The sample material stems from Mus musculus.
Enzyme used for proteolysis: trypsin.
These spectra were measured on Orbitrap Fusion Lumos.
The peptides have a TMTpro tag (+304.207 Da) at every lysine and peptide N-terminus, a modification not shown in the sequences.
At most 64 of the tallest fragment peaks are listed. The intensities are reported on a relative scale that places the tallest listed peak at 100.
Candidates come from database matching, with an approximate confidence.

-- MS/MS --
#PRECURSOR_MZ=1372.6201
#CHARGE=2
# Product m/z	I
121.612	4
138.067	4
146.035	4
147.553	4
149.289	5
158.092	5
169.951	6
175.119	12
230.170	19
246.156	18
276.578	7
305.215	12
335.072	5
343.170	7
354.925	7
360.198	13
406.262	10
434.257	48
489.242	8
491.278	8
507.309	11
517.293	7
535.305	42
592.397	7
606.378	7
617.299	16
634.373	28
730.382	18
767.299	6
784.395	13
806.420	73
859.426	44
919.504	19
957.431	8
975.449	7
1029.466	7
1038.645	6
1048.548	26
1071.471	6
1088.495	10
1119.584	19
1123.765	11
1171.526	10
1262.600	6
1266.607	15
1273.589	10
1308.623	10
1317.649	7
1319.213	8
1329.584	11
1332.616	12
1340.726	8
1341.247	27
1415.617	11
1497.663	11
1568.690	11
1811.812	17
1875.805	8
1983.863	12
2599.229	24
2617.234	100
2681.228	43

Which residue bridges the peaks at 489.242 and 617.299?
The peaks are 128.057 apart, matching glutamine (Q) with residue mass 128.059.

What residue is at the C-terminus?
Arginine, R.

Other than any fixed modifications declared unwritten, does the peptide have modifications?
Yes. On the peptide: oxidation on M9 and oxidation on M12.

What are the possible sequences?
ETVGDLEAM[Oxidation]NEM[Oxidation]NDELQENAR, 99%

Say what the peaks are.
y1-NH3	158.092
y1	175.119
y2	246.156
tag ion	305.215
y3-NH3	343.170
y3	360.198
a1	406.262
b1	434.257
y4	489.242
a2	507.309
b2-H2O	517.293
b2	535.305
a3	606.378
y5	617.299
b3	634.373
y6	730.382
b5	806.420
y7	859.426
b6	919.504
y8-NH3	957.431
b7	1048.548
y9-NH3	1071.471
y9	1088.495
b8	1119.584
y10-CH4SO	1171.526
b9	1266.607

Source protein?
Dynactin subunit 1 (Dctn1, O08788), residues 459 to 479.